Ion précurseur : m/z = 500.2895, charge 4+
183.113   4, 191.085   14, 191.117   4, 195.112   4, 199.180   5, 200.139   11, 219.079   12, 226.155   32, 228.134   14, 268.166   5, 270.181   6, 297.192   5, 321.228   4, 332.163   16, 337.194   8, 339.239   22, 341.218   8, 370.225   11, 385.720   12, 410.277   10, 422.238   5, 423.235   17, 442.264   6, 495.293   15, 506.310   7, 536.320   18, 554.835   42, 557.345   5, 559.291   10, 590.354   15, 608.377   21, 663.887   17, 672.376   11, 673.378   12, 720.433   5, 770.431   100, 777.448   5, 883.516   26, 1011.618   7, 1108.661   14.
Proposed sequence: M(ox)ALLNIFAPKLPHLFTR
Certainty: almost certain, 99%
Competing matches: -
PTMs: oxidation on M1
Elemental formula: C95H152N24O21S
Precursor error: +0.2 ppm
Bond coverage: 13 of 16
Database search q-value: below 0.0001
From protein: HECT domain E3 ubiquitin protein ligase 4 (Hectd4, E9Q2E4)
Observed mass: 1997.129 Da
Order taken from the database: M1-A2, F15-R17
Fragment assignments:
183.113   4 = n/a, 191.085   14 = a2+, 191.117   4 = n/a, 195.112   4 = n/a, 199.180   5 = n/a, 200.139   11 = internal LN-CO, 219.079   12 = b2+, 226.155   32 = internal PK, 228.134   14 = internal LN, 268.166   5 = b3-CH4SO+, 270.181   6 = n/a, 297.192   5 = internal APK, 321.228   4 = n/a, 332.163   16 = b3+, 337.194   8 = y5++, 339.239   22 = internal PKL, 341.218   8 = internal LLN, 370.225   11 = y9+++, 385.720   12 = y6++, 410.277   10 = internal APKL, 422.238   5 = n/a, 423.235   17 = y3+, 442.264   6 = y7++, 495.293   15 = b5-CH4SO+, 506.310   7 = y8++, 536.320   18 = y4+, 554.835   42 = y9++, 557.345   5 = n/a, 559.291   10 = b5+, 590.354   15 = y10++, 608.377   21 = b6-CH4SO+, 663.887   17 = y11++, 672.376   11 = b6+, 673.378   12 = y5+, 720.433   5 = y12++, 770.431   100 = y6+, 777.448   5 = y13++, 883.516   26 = y7+, 1011.618   7 = y8+, 1108.661   14 = y9+.

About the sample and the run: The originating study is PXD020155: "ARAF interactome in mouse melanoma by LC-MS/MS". This sample is of Mus musculus origin. Sample details: strain: NRAS-mutated mouse melanoma cells; material: cultured melanoma cells; medium: HAM F-12 with 10% fetal bovine serum; extract: anti-ARAF immunoprecipitation, on-bead tryptic digest. Protein cleavage by trypsin. Instrument used: Q Exactive HF-X. Fragmentation used: HCD.